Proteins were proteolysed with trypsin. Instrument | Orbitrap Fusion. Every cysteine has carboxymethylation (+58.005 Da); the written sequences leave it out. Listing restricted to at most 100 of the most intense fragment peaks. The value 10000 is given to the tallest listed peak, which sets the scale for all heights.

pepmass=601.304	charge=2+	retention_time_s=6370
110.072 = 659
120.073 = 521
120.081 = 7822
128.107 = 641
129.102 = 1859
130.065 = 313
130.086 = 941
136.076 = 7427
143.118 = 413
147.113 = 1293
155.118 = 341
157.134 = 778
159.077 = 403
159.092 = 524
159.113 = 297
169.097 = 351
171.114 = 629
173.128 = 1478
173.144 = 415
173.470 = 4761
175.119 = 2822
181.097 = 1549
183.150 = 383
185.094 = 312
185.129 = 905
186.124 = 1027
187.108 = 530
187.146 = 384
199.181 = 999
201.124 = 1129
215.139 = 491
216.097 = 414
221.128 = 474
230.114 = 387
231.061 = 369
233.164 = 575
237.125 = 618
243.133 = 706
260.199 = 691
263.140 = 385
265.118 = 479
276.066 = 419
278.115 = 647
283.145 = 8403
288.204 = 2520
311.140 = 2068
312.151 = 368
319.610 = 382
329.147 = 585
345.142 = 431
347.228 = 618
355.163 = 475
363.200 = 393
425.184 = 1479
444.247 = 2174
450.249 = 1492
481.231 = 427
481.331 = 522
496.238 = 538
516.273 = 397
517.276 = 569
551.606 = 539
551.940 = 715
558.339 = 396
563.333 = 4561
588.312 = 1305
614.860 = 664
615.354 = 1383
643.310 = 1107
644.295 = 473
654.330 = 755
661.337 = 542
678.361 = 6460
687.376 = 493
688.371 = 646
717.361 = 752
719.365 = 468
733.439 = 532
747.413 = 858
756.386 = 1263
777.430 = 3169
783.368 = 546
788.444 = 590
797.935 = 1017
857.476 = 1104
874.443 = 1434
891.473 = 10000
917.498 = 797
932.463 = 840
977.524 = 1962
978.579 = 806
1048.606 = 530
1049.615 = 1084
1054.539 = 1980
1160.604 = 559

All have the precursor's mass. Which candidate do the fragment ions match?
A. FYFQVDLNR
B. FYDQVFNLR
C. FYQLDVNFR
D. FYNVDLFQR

Candidate D, FYNVDLFQR. Counting the matched b and y ions gives 5 for A, 5 for B, 4 for C and 9 for D.

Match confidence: 0.99
Fragment assignments: y1 = 175.119; y3 = 450.249; y4 = 563.333; y5 = 678.361; y6 = 777.430; y7 = 891.473; y8 = 1054.539; b2 = 311.140; b3 = 425.184; y5-NH3 = 661.337; y7-NH3 = 874.443; a2 = 283.145; internal-YN = 278.115; internal-NVD = 329.147; imm. F = 120.081; imm. Y = 136.076